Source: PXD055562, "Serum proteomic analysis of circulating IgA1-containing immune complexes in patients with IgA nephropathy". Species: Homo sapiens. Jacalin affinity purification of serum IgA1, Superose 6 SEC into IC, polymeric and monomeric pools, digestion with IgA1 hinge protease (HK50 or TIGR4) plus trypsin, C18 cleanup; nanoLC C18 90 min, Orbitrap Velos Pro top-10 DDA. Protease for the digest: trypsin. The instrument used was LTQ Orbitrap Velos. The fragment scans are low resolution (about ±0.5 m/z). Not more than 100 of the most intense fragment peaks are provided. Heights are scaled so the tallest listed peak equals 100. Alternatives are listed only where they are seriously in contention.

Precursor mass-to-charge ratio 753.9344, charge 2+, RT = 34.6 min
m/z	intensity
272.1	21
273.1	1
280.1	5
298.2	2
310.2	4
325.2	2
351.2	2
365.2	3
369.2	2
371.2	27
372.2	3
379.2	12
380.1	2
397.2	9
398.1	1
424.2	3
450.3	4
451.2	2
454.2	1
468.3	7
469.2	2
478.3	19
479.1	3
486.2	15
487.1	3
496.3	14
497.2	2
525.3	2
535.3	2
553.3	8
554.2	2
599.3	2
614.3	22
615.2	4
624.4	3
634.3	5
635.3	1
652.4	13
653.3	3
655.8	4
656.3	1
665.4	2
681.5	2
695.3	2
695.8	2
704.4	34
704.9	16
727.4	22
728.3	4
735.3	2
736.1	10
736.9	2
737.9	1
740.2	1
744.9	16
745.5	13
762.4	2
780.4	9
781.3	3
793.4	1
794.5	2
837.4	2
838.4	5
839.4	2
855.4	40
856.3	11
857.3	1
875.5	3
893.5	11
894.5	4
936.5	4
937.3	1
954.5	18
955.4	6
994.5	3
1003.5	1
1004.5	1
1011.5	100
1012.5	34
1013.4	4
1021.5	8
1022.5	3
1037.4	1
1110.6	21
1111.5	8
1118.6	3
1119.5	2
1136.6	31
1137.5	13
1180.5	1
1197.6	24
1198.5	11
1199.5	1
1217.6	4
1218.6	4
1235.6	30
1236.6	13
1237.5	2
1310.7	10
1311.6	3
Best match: VPLSVGVQLQDVPR
Conf.: secure, 99%
PTMs: none
Formula: C67H115N19O20
Intensity explained: 86%
Bonds covered: 12 of 13
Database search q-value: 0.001
Observed mass: 1505.854 Da
Ions assigned:
272.1	y2
310.2	b3
369.2	a4
371.2	y3
372.2	y3 M+1
379.2	b4-H2O
380.1	b4-H2O M+1
397.2	b4
398.1	b4 M+1
478.3	b5-H2O
479.1	b5-H2O M+1
486.2	y4
487.1	y4 M+1
496.3	b5
497.2	b5 M+1
535.3	b6-H2O
553.3	b6
554.2	b6 M+1
614.3	y5
615.2	y5 M+1
624.4	a7
634.3	b7-H2O
635.3	b7-H2O M+1
652.4	b7
653.3	b7 M+1
655.8	y12^2
704.4	y13^2
727.4	y6
728.3	y6 M+1
744.9	precursor-H2O^2
762.4	b8-H2O
780.4	b8
781.3	b8 M+1
837.4	y7-H2O
838.4	y7-NH3
839.4	y7-NH3 M+1
855.4	y7
856.3	y7 M+1
875.5	b9-H2O
893.5	b9
894.5	b9 M+1
936.5	y8-H2O
954.5	y8
955.4	y8 M+1
994.5	y9-NH3
1011.5	y9
1012.5	y9 M+1
1021.5	b10
1022.5	b10 M+1
1110.6	y10
1111.5	y10 M+1
1118.6	b11-H2O
1136.6	b11
1137.5	b11 M+1
1197.6	y11
1198.5	y11 M+1
1217.6	b12-H2O
1218.6	b12-NH3
1235.6	b12
1236.6	b12 M+1
1310.7	y12
1311.6	y12 M+1